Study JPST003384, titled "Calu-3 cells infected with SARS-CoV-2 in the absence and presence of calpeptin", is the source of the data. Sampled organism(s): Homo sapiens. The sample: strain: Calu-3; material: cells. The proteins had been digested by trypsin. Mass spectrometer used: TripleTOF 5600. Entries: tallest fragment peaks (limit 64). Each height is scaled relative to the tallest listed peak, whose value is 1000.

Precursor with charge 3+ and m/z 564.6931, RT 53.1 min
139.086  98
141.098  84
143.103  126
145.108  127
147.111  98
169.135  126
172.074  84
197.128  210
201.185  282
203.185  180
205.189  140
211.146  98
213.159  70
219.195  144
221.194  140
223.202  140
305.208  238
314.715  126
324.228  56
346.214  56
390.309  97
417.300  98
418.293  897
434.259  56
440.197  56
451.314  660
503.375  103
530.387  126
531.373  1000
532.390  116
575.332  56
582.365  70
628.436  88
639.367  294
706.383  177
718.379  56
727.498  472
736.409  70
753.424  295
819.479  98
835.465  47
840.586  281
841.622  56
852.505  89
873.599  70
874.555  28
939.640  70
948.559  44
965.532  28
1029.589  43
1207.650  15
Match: [+304.2054]-LIPVLVNGMK[+304.2054]
Chance of being right: 0.99
Other contenders: none
PTMs: an iTRAQ 8-plex tag on the N-terminus and an iTRAQ 8-plex tag on K10; Formula: C64[13C]14H138N18[15N]2O18S; Theoretical neutral mass: 1691.0629 Da; Mass error: -3.2 ppm; Explained intensity: 57%; Cleavages seen: 8 of 9; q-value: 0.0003; Organism: Homo sapiens; Neutral mass: 1691.057 Da
Assignments: 451.314 is y1 +K[+304.2054] | 582.365 is y2 +M | 753.424 is y4 +NG | 852.505 is y5 +V | 418.293 is b1 +[+304.2054]-L | 531.373 is b2 +I | 628.436 is b3 +P | 727.498 is b4 +V | 840.586 is b5 +L | 939.640 is b6 +V | 736.409 is y4-NH3 | 835.465 is y5-NH3 | 948.559 is y6-NH3 | 390.309 is a1 | 169.135 is internal PV-CO | 197.128 is internal PV | 211.146 is internal IP | 213.159 is internal VL